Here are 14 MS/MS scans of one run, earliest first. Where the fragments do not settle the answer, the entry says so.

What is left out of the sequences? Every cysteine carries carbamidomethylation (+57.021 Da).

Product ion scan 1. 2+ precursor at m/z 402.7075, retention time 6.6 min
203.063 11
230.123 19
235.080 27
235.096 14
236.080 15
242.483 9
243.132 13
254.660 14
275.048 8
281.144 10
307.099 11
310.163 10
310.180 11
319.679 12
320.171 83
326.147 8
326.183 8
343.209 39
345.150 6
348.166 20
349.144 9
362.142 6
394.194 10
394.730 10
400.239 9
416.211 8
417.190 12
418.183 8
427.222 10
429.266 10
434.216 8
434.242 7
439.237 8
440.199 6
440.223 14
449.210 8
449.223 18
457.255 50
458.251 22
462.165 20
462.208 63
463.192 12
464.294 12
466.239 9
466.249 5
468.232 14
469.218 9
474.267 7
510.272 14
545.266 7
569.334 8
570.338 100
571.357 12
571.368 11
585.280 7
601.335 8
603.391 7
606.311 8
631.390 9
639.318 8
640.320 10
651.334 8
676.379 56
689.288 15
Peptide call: none found

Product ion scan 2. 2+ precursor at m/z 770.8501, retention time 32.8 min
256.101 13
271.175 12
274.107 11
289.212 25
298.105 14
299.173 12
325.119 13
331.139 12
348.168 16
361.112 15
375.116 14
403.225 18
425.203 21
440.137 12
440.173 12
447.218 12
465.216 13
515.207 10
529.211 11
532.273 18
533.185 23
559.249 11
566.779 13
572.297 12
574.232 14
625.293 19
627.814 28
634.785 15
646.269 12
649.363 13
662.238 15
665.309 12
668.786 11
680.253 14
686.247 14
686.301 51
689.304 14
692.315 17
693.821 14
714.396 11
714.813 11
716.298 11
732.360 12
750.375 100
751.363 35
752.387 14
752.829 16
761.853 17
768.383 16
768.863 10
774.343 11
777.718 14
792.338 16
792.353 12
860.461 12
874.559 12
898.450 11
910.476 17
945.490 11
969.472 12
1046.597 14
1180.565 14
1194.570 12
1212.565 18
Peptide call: GTDSGDFDTLEN(+0.98)LR
Conf.: 45%
Ion assignments: {"271.18": "y2-NH3", "274.11": "b3", "403.23": "y3", "532.27": "y4", "533.19": "b6", "625.29": "y11-H2O++", "662.24": "b7-H2O", "680.25": "b7", "1180.57": "y10"}

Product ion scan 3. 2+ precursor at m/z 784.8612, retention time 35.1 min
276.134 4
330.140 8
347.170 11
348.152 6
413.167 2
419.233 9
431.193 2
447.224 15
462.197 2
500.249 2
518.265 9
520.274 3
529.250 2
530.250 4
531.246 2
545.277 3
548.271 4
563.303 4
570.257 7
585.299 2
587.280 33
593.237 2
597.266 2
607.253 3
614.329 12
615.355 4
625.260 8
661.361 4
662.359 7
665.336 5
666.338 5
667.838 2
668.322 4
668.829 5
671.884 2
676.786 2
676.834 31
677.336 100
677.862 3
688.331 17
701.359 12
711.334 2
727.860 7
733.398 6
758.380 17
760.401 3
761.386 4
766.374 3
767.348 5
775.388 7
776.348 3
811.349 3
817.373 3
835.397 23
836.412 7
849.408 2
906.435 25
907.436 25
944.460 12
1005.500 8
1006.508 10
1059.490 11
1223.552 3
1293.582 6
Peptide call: FQAYDWGSPVQN(+0.98)R
Conf.: 80%
Other possibilities: FQAYDWGSPVQ(+0.98)NR 20%
The site of the modification is ambiguous.
Ion assignments, taking the likeliest candidate: {"276.13": "b2", "330.14": "b3-NH3", "347.17": "b3", "500.25": "y4-NH3", "530.25": "y9++", "597.27": "a5", "607.25": "b5-H2O", "614.33": "y5", "625.26": "b5", "701.36": "y6", "711.33": "y12++", "758.38": "y7", "776.35": "prec-NH3++", "811.35": "b6", "944.46": "y8", "1059.49": "y9", "1293.58": "y11"}

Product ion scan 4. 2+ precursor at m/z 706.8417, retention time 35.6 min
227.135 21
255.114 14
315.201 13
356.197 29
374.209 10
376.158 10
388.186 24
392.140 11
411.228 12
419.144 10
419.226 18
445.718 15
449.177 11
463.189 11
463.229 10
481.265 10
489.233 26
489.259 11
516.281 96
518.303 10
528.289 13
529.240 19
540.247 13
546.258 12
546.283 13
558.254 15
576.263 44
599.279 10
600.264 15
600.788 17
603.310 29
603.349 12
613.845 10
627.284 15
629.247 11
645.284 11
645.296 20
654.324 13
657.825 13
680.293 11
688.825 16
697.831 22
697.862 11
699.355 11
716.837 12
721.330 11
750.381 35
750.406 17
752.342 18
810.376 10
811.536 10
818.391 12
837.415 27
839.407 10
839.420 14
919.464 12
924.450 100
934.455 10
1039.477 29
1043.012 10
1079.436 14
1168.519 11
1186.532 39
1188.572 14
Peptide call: IM(+15.99)LDSSN(-17.03)LQHQK
Conf.: 10%
Other possibilities: IM(+15.99)LDSSNLQ(-17.03)HQK 5%; IM(+15.99)LDSSNLQHQ(-17.03)K 5%
The site of the modification is ambiguous.
Ion assignments, taking the likeliest candidate: {"356.20": "b3-H2O", "374.21": "b3", "489.23": "b4", "558.25": "b5-H2O", "576.26": "b5", "645.30": "b6-H2O", "697.83": "prec-H2O++", "750.38": "y6", "837.42": "y7", "924.45": "y8", "1039.48": "y9"}

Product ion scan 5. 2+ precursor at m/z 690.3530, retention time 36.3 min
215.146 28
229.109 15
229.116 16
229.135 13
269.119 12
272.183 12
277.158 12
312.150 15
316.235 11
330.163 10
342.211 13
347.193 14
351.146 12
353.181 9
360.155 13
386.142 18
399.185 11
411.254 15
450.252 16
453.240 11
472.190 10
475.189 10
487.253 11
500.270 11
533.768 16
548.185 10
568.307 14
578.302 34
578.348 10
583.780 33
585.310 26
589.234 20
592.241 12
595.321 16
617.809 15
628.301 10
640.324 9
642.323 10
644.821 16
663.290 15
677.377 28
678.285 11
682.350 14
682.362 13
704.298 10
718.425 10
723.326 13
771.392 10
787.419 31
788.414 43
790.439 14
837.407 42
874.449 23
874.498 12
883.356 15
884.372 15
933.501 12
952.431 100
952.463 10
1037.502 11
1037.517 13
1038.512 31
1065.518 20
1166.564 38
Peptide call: DLLYSPVAGQMGK with an M+1 precursor
Conf.: 65%
Ion assignments: {"229.12": "b2", "487.25": "b4-H2O", "787.42": "y8", "788.41": "b7", "874.45": "y9", "1037.50": "y10", "1038.51": "y10 isotope"}

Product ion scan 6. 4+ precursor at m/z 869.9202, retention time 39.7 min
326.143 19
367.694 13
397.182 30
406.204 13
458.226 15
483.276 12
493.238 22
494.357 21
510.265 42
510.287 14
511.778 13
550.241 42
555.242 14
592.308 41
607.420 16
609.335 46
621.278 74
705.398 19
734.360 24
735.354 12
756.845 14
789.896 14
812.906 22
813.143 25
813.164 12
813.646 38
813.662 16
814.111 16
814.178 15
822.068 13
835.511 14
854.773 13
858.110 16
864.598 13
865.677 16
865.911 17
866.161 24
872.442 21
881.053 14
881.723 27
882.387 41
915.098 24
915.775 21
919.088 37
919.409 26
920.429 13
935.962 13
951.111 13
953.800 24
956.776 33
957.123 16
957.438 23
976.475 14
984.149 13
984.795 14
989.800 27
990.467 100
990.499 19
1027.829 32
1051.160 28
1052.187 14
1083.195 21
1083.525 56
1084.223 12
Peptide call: NNPAIVIIGNN(+0.98)GQIHYDHQNDGASQALASCQR
Conf.: 40%
Other possibilities: NNPAIVIIGNNGQIHYDHQNDGASQALASCQR with an M+1 precursor 20%; NNPAIVIIGNNGQIHYDHQN(+0.98)DGASQALASCQR 10%; NNPAIVIIGN(+0.98)NGQIHYDHQNDGASQALASCQR 10%
Ion assignments, taking the likeliest candidate: {"326.14": "b3", "397.18": "b4", "458.23": "y8-H2O++", "493.24": "b5-NH3", "510.27": "b5", "550.24": "y4", "592.31": "b6-NH3", "607.42": "int. PAIVII", "609.34": "b6", "621.28": "y5", "705.40": "b7-NH3", "734.36": "y6", "835.51": "b8", "915.10": "b26+++", "919.09": "y25+++", "956.78": "y26+++", "976.48": "b28+++", "989.80": "y27+++", "1051.16": "y29+++", "1083.53": "y30+++"}

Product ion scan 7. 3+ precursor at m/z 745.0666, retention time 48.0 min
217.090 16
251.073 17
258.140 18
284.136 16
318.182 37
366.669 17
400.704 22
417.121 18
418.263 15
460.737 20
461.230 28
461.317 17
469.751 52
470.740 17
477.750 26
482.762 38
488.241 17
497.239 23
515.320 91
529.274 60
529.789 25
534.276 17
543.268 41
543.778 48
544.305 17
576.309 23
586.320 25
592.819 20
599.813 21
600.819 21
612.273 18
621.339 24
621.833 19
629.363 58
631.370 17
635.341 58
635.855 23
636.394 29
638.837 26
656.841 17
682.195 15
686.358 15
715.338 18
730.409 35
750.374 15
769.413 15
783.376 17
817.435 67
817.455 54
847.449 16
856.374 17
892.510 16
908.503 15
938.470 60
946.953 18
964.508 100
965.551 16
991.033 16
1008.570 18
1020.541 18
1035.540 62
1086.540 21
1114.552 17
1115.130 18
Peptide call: VGHSQGTTIGFIAFSTNPSLAK
Conf.: 90%
Modified residues: none; Elemental formula: C100H157N27O31
Ion assignments: {"318.18": "int. IGF", "400.70": "y8-NH3++", "418.26": "y4", "460.74": "b10-H2O++", "461.23": "b10-NH3++", "482.76": "y9++", "515.32": "y5", "534.28": "b11-H2O++", "543.27": "b11++", "599.81": "b12++", "629.36": "y6", "635.34": "b13++", "730.41": "y7", "817.44": "y8", "938.47": "b10", "964.51": "y9", "1035.54": "y10"}

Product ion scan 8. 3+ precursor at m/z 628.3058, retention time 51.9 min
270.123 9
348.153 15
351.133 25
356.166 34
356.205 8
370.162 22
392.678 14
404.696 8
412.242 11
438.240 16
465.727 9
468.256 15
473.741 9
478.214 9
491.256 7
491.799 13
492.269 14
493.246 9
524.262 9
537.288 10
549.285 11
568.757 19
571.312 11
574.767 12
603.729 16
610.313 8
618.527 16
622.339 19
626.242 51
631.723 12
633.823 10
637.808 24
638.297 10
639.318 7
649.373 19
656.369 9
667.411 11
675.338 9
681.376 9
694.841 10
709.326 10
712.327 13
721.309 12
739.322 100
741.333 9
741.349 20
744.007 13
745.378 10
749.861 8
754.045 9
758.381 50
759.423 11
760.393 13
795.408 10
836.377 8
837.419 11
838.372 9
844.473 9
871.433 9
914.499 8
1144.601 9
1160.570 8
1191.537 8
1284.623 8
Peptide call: MDHQNIPPLNNLQWY
Conf.: 85%
Modified residues: none; Elemental formula: C85H123N23O24S
Ion assignments: {"370.16": "b6++", "478.21": "y3-H2O", "626.24": "b5", "637.81": "b11++", "649.37": "int. PPLNNL", "721.31": "b6-H2O", "739.32": "b6", "749.86": "b13-NH3++", "758.38": "b13++", "836.38": "b7", "1144.60": "y9", "1160.57": "b10"}

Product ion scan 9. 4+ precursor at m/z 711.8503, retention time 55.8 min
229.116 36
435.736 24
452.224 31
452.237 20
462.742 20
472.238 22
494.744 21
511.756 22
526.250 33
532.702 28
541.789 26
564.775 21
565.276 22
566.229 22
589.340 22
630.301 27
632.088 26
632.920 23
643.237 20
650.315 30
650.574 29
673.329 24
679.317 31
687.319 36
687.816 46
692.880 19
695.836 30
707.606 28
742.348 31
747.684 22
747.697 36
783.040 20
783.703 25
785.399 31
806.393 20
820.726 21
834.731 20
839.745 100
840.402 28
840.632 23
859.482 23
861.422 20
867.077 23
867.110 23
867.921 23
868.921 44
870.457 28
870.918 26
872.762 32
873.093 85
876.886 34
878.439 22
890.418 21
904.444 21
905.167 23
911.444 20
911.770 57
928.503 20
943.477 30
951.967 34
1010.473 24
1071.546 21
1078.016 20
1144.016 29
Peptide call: no confident match

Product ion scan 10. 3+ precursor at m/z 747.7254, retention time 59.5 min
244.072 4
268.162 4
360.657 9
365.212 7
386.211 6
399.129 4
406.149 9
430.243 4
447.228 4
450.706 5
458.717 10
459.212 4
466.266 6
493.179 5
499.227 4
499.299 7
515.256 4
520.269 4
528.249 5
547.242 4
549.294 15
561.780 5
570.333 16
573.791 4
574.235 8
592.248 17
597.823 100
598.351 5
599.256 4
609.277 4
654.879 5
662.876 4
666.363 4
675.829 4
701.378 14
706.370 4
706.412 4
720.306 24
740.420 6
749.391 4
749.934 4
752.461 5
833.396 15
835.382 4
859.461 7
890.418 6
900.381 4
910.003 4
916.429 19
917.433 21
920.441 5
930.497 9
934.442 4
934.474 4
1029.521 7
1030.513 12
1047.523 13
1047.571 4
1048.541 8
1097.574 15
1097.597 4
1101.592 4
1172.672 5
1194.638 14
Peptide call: N(-17.03)NGHSVQLTLPPGLEMALGPGR
Conf.: 35%
Other possibilities: NN(-17.03)GHSVQLTLPPGLEMALGPGR 35%
The site of the modification is ambiguous.
Ion assignments, taking the likeliest candidate: {"360.66": "b7++", "386.21": "y4", "406.15": "b4", "458.72": "b9-H2O++", "459.21": "b9-NH3++", "493.18": "b5", "499.30": "y5", "515.26": "b10-H2O++", "528.25": "int. PGLEM", "549.29": "y11++", "570.33": "y6", "574.24": "b6-H2O", "592.25": "b6", "597.82": "y12++", "701.38": "y7", "706.37": "b14++", "720.31": "b7", "833.40": "b8", "910.00": "y18-NH3++", "916.43": "b9-H2O", "917.43": "b9-H2O isotope", "934.44": "b9", "1029.52": "b10-H2O", "1030.51": "b10-NH3", "1047.52": "b10", "1097.57": "y11", "1194.64": "y12"}

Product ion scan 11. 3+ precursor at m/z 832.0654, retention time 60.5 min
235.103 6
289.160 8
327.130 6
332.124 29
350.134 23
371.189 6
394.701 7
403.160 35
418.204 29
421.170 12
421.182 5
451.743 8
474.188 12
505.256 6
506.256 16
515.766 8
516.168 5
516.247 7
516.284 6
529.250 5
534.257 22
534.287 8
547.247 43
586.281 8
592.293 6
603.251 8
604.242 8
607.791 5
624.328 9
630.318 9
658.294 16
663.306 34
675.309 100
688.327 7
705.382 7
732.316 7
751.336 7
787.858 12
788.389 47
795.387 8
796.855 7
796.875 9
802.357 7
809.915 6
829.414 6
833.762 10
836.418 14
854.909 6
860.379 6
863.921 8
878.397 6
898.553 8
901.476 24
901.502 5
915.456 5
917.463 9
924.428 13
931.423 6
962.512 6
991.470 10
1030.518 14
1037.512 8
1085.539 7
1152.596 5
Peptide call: DFSALESQLQDTQELLQEENR with an M+1 precursor
Conf.: 85%
Modified residues: none; Elemental formula: C104H165N29O42
Ion assignments: {"235.10": "a2", "289.16": "y2", "332.12": "b3-H2O", "350.13": "b3", "394.70": "y6++", "403.16": "b4-H2O", "418.20": "y3", "421.17": "b4", "515.77": "y8++", "516.25": "b5-H2O", "534.26": "b5", "547.25": "y4", "630.32": "y10++", "663.31": "b6", "675.31": "y5", "732.32": "b7-H2O", "788.39": "y6", "860.38": "b8-H2O", "863.92": "y14-NH3++", "878.40": "b8", "901.48": "y7", "991.47": "b9", "1030.52": "y8"}

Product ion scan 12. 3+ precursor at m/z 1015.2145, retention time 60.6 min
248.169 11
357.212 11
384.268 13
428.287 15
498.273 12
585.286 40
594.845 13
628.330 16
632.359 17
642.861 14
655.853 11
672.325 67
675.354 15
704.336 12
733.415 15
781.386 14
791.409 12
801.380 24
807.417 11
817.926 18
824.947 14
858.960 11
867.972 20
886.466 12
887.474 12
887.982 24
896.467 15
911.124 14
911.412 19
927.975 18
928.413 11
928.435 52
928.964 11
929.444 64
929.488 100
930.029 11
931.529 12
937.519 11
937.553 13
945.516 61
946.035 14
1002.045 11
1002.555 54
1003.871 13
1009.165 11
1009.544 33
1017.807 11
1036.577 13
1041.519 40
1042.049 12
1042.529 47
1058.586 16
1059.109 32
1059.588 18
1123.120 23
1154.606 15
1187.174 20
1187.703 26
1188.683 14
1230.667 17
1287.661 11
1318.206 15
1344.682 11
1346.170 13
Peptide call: GSVLVN(+0.98)GHPVLLPFSQSGVLIQQSSSYTK
Conf.: 85%
Modified residues: deamidation on N6; Elemental formula: C137H219N35O43
Ion assignments: {"357.21": "b4", "585.29": "y5", "628.33": "b7", "642.86": "b13++", "655.85": "y12++", "672.33": "y6", "858.96": "b17-NH3++", "887.47": "b18-NH3++", "887.98": "b18-NH3++ isotope", "911.41": "y8-NH3", "928.44": "y8", "928.96": "y17++", "945.52": "b19++", "1002.05": "b20++", "1009.54": "prec-NH3+++", "1041.52": "y9", "1042.05": "y19++", "1042.53": "y9 isotope", "1058.59": "b21++", "1154.61": "y10"}

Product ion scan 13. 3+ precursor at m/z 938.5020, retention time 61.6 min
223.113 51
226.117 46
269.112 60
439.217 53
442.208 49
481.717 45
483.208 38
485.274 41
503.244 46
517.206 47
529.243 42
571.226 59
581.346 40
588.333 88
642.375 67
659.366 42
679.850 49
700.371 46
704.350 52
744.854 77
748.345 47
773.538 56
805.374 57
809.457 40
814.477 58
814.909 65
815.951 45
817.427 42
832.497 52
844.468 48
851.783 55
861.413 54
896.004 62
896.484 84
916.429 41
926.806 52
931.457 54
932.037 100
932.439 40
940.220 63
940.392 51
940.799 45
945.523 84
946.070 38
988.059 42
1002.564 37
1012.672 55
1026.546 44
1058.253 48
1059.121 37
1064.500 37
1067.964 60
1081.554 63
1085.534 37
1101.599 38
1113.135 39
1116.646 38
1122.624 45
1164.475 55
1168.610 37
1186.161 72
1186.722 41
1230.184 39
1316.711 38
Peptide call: GSVLVNGHPVLLPFSQSGVLIQQSSSY
Conf.: 30%
Ion assignments: {"226.12": "b3-H2O", "269.11": "y2", "571.23": "y5", "642.38": "b13++", "1081.55": "y10", "1113.14": "b22-H2O++", "1186.16": "b23++", "1316.71": "b26++"}

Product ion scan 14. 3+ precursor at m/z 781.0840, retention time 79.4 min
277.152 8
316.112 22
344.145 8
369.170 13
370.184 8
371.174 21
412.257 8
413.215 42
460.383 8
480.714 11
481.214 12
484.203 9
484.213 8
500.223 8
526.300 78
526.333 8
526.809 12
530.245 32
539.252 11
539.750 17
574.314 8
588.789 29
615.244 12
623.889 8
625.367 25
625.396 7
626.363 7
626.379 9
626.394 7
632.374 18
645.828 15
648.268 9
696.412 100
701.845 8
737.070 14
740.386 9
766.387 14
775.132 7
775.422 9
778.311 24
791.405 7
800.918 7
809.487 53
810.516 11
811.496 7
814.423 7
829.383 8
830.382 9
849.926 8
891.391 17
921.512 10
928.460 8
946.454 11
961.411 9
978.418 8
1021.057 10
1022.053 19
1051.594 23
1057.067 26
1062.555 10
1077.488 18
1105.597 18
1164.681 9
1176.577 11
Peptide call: none found

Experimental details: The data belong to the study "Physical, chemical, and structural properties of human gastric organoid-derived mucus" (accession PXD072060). The study's record names Homo sapiens and Sus scrofa domesticus. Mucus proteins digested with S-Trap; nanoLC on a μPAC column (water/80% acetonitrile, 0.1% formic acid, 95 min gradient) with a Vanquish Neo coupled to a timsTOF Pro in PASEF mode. Digestion protease: trypsin. MS/MS acquired on Bruker Daltonics timsTOF series.